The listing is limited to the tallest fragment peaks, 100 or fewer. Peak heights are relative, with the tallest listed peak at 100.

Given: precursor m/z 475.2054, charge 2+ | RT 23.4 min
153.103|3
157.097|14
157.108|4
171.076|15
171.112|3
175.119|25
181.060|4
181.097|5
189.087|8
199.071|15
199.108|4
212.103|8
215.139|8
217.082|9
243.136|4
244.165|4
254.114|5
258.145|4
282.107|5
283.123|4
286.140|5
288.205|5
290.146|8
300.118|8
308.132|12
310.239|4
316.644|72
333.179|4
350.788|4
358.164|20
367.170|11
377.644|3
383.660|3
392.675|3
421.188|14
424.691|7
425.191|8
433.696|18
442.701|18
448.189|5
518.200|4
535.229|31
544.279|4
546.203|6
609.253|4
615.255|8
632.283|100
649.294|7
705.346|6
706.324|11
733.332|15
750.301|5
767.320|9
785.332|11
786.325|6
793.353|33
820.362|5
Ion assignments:
ion	m/z
y1 +R	175.119
y2 +D	290.146
y3 +M	421.188
y4 +N	535.229
y5 +P	632.283
y5(2+)	316.644
y6 +T	733.332
y6(2+)	367.170
y7 +S	820.362
b2 +ES	217.082
y1-H2O	157.108
y4-NH3	518.200
y5-NH3	615.255
y5-NH3(2+)	308.132
y6-H2O(2+)	358.164
b2-H2O	199.071
b3-H2O	300.118
a2	189.087
int. TP-CO	171.112
int. TP-H2O	181.097
int. TP	199.108
int. PN	212.103
int. STP	286.140
Candidates, best first:
1) ESTPNMDR | 0.99
Modified residues: none | Calculated monoisotopic mass: 948.3971 Da | Precursor mass error: -0.9 ppm | Explained intensity: 61% | Cleavages seen: 7 of 7 | Protein: 4-hydroxy-tetrahydrodipicolinate synthase (dapA, O67216) | Protein's organism: Aquifex aeolicus | Measured neutral mass: 948.396 Da | Residues the ladder does not order: none

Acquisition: The sample was prepared from Aquifex aeolicus. The proteins underwent trypsin digestion. Run on Q Exactive, fragmented with HCD.